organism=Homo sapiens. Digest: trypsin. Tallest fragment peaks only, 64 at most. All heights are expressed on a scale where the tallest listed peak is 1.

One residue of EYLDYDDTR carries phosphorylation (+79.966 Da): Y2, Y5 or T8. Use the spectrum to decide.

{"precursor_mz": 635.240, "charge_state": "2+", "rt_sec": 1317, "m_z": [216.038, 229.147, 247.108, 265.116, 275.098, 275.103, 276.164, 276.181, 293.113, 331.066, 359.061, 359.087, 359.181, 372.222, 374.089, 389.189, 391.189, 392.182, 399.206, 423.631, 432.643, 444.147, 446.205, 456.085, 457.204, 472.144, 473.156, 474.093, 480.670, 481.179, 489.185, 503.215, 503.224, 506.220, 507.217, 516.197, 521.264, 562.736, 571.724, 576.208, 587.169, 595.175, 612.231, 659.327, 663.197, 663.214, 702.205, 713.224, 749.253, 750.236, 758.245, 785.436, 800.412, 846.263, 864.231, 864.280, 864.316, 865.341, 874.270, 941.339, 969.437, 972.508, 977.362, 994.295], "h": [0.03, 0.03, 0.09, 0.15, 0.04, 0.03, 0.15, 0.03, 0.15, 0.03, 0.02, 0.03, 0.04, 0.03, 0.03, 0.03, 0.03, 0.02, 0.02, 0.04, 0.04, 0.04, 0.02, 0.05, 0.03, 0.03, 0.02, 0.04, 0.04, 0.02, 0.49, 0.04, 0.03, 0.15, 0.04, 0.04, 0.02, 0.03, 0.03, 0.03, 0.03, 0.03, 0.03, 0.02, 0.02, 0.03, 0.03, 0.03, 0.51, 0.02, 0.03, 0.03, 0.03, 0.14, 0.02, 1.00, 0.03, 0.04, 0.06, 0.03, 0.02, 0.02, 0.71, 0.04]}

Site assignment: Y5 (EYLDY(+79.97)DDTR). y5 at 749.253, y6 at 864.280 and y7 at 977.362 can be explained by Y5 but not by Y2. y2 at 276.164, y4 at 506.220 and b7 at 994.295: consistent with Y5, not with T8.

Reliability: 99%
Annotation: y2 276.164, y3 391.189, y4 506.220, y5 749.253, y6 864.280, y6++ 432.643, y7 977.362, y7++ 489.185, b2 293.113, b7 994.295, y6-H2O 846.263, y6-H2O++ 423.631, y7-NH3++ 480.670, b2-H2O 275.103, b4-H2O 503.215, a2 265.116, internal DY(+79.97)-CO 331.066, internal DY(+79.97) 359.061, internal YLD 392.182, internal LDY(+79.97) 472.144, internal DY(+79.97)D 474.093